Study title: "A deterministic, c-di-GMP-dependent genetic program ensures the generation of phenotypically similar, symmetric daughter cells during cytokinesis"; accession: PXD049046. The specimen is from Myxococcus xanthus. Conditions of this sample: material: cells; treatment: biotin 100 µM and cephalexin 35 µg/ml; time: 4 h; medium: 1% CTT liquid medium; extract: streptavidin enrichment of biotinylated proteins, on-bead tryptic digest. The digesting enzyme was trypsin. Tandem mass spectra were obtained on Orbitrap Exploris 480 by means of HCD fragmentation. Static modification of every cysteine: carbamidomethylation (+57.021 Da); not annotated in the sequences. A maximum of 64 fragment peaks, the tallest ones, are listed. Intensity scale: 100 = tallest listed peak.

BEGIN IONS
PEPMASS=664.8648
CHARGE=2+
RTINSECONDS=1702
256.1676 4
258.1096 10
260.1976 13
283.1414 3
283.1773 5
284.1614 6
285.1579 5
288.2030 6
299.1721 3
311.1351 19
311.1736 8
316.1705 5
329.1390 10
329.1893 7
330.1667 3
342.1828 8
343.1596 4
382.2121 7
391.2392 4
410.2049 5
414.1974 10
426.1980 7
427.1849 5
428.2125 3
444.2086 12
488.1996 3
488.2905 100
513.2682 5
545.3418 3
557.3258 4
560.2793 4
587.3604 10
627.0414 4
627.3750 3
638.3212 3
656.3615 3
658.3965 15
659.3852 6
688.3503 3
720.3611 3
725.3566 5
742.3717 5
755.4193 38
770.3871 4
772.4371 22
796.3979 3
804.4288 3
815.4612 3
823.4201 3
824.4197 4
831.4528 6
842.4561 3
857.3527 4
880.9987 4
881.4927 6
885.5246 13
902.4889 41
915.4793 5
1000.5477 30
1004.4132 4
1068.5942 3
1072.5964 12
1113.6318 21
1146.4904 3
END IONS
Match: NTLDLNAVPMLK
Match probability: 0.99
Other candidates: none
PTMs: none | Calculated monoisotopic mass: 1327.7170 Da | Matched intensity: 62% | Bonds covered: 9 of 11 | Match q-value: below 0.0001 | Residues whose order the peaks leave open: N1-T2, L11-K12
Fragment ions: 260.1976 y2, 391.2392 y3, 488.2905 y4, 587.3604 y5, 658.3965 y6, 772.4371 y7, 885.5246 y8, 1000.5477 y9, 1113.6318 y10, 557.3258 y10^2, 444.2086 b4, 742.3717 b7, 755.4193 y7-NH3, 311.1736 b3-H2O, 426.1980 b4-H2O, 427.1849 b4-NH3, 725.3566 b7-NH3, 823.4201 b8-H2O, 824.4197 b8-NH3, 656.3615 p-NH3^2, 285.1579 internal-NAV, 299.1721 internal-LNA, 330.1667 internal-TLD, 342.1828 internal-PML, 343.1596 internal-DLN, 382.2121 internal-NAVP, 414.1974 internal-DLNA